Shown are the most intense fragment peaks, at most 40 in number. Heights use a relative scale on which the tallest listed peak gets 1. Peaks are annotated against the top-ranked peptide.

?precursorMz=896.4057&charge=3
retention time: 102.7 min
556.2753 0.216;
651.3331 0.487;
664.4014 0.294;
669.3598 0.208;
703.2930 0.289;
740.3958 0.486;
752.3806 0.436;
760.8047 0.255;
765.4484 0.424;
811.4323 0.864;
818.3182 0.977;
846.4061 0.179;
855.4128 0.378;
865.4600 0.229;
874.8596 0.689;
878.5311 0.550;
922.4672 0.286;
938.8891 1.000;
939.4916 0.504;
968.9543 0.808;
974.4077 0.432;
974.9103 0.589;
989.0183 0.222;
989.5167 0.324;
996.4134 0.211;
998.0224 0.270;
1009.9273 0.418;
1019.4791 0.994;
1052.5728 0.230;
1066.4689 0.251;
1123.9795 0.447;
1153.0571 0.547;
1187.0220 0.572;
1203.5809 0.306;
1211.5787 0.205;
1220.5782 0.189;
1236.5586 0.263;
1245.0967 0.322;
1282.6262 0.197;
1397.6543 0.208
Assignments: 938.89 b15^2, 818.32 b13^2, 811.43 y7, 874.86 b14^2, 974.91 b16^2 M+1, 1187.02 y19^2, 939.49 y8, 740.40 y6, 1123.98 b19^2, 974.41 b16^2, 1009.93 b17^2, 703.29 b11^2, 922.47 y8-17, 1236.56 y20^2, 760.80 b12^2, 1066.47 b18^2, 1052.57 y9, 556.28 y4, 996.41 b8, 669.36 y5, 1397.65 y12, 1282.63 y11, 846.41 y14^2
Possible sequences:
  TNVYDHEHFFDDDLQAAIDFFK (confidence 0.99)
Modifications: none | Chemical formula: C124H167N29O39 | Calculated monoisotopic mass: 2686.1976 Da | Error: -0.9 ppm | Intensity explained: 58% | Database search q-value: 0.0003 | Protein: Little elongation complex subunit 1 (Ice1, E9Q286) | Location: 316-337 | Neutral mass: 2686.195 Da

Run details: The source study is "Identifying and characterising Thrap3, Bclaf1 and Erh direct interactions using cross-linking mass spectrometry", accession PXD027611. The analysed material came from Mus musculus. Conditions of this sample: strain: mouse embryonic stem cells; material: nuclear extract; treatment: DSSO cross-linking; extract: anti-ARID1A immunoprecipitation, high-pH reversed-phase fractionated. Digestion of the proteins employed trypsin. Fragmentation by CID; spectra measured on Orbitrap Fusion Lumos.